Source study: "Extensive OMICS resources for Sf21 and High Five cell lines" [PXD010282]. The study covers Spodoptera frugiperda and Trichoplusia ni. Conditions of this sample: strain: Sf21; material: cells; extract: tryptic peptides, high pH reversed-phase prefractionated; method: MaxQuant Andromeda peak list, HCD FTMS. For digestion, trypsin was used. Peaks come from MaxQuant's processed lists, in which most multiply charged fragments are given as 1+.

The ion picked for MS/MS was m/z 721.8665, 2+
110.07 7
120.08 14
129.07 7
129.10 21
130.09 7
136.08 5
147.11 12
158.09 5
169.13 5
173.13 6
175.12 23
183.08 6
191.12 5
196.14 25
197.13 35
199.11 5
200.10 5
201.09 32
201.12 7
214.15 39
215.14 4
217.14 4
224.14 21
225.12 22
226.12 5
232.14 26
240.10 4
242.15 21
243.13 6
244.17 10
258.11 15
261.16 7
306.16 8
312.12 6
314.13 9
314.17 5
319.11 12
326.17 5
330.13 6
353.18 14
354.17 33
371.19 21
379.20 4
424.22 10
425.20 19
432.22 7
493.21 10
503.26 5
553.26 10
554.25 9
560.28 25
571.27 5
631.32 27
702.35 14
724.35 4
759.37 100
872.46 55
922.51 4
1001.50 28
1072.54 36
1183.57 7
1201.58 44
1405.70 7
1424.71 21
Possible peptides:
1. QLEAELGAAGAAEGR, firm, 99%
PTMs: none | Chemical formula: C59H99N19O23 | Monoisotopic mass: 1441.7161 Da | Intensity explained: 74% | Bonds covered: 12 of 14
Matched peaks:
| m/z | ion |
|---|---|
| 175.12 | y1 |
| 232.14 | y2 |
| 432.22 | y4 |
| 503.26 | y5 |
| 560.28 | y6 |
| 631.32 | y7 |
| 702.35 | y8 |
| 759.37 | y9 |
| 872.46 | y10 |
| 1001.50 | y11 |
| 1072.54 | y12 |
| 1201.58 | y13 |
| 242.15 | b2 |
| 371.19 | b3 |
| 571.27 | b5 |
| 158.09 | y1-NH3 |
| 1183.57 | y13-H2O |
| 224.14 | b2-H2O |
| 225.12 | b2-NH3 |
| 353.18 | b3-H2O |
| 354.17 | b3-NH3 |
| 424.22 | b4-H2O |
| 425.20 | b4-NH3 |
| 553.26 | b5-H2O |
| 554.25 | b5-NH3 |
| 724.35 | b7-NH3 |
| 214.15 | a2 |
| 129.07 | int. GA |
| 183.08 | int. EA-H2O |
| 200.10 | int. GAA |
| 201.09 | int. EA |
| 215.14 | int. LE-CO |
| 240.10 | int. AEG-H2O |
| 243.13 | int. LE |
| 258.11 | int. AEG |
| 312.12 | int. EAE-H2O |
| 314.17 | int. LEA |
| 330.13 | int. EAE |